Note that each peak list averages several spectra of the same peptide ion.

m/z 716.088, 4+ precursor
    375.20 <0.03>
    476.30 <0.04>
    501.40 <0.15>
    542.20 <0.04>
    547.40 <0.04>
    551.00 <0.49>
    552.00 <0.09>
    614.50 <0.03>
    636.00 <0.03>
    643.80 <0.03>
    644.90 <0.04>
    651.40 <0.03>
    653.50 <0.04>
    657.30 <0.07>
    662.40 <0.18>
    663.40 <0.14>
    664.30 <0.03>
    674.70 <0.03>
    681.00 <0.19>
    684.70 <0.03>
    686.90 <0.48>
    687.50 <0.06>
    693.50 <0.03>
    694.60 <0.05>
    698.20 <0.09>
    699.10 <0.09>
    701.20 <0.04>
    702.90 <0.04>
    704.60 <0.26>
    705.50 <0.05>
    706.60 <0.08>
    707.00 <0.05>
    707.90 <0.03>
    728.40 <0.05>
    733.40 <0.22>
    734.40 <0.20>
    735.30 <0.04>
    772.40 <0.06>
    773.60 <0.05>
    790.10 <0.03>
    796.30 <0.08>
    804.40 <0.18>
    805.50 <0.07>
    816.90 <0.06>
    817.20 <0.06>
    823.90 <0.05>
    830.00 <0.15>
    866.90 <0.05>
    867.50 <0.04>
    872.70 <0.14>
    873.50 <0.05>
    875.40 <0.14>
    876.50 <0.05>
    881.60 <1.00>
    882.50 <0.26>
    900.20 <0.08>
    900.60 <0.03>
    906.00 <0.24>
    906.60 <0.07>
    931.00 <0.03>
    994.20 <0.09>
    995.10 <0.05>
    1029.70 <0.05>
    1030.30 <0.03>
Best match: KAEGAGTEEEGTQKESEPQAAADATEVK [0.99]
Modified residues: none
Formula: C116H189N33O51
Matched intensity: 52%
Cleavages seen: 9 of 27
Peak labels: y3 = 375.20, y4 = 476.30, y5 = 547.40, y11^2 = 551.00, y6 = 662.40, b20^3 = 686.90, y7 = 733.40, b24^3 = 796.30, y8 = 804.40, y8 isotope = 805.50, b16^2 = 816.90, b25^3 = 830.00, y9 = 875.40, y9 isotope = 876.50, b17^2 = 881.60, b27^3 or y27-H2O^3 = 906.00, b19^2 = 994.20

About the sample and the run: The sample derives from Rattus norvegicus. Peptides were fragmented with CID. Fragment tolerance: 0.5 m/z.